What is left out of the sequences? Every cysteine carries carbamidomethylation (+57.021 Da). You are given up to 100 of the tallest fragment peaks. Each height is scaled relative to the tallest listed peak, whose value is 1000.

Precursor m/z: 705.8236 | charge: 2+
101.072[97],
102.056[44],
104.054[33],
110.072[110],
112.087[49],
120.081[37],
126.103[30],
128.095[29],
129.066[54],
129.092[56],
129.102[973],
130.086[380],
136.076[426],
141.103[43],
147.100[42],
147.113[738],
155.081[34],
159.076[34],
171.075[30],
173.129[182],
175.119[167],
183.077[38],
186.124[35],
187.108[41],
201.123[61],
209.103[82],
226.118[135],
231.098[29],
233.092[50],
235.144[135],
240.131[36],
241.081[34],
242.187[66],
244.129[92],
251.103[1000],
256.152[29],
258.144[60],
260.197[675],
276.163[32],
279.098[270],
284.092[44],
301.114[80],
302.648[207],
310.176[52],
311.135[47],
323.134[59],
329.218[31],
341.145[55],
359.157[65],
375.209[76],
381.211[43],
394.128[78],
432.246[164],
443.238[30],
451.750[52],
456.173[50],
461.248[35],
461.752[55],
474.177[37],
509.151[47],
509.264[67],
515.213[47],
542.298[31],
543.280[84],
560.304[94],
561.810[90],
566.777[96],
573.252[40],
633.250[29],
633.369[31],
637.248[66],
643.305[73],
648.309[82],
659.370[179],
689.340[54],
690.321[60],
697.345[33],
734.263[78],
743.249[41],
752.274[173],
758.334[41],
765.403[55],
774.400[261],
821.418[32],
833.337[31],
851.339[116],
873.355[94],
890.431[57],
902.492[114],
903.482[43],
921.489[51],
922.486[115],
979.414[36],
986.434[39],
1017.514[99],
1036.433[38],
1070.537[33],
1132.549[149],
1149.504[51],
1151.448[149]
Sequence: DYDDKDVQGDIK
Assignment confidence: 99%
Calculated monoisotopic mass: 1409.6311 Da; Precursor error: +1.1 ppm; Share of listed intensity explained: 65%; Cleavages seen: 10 of 11; Order not fixed by the main ion series: G9-D10
Peak labels: 251.103 -> a2 | 129.102 -> y1-18 | 147.113 -> y1 | 260.197 -> y2 | 136.076 -> Y immonium | 130.086 -> y1-17 | 279.098 -> b2 | 774.400 -> y7 | 659.370 -> y6 | 752.274 -> b6 | 432.246 -> y4 | 1132.549 -> y10 | 1151.448 -> b10 | 851.339 -> b7 | 902.492 -> y8 | 1017.514 -> y9 | 101.072 -> Q immonium | 566.777 -> y10^2+ | 560.304 -> y5 | 244.129 -> DK internal | 543.280 -> y5-17 | 648.309 -> y11^2+ | 301.114 -> QGD internal | 394.128 -> b3 | 734.263 -> b6-18 | 509.264 -> y9^2+ | 242.187 -> y2-18 | 637.248 -> b5 | 359.157 -> DDK internal | 451.750 -> y8^2+ | 509.151 -> b4 | 542.298 -> y5-18 | 833.337 -> b7-18 | 443.238 -> y8-17^2+

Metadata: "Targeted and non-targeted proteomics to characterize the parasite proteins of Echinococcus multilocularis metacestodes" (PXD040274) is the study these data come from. Sample origin: Echinococcus multilocularis. Sample conditions: material: metacestode vesicle tissue; method: nanoLC C18, Q Exactive, data-dependent label-free. Protease for the digest: trypsin. Fragmentation by HCD.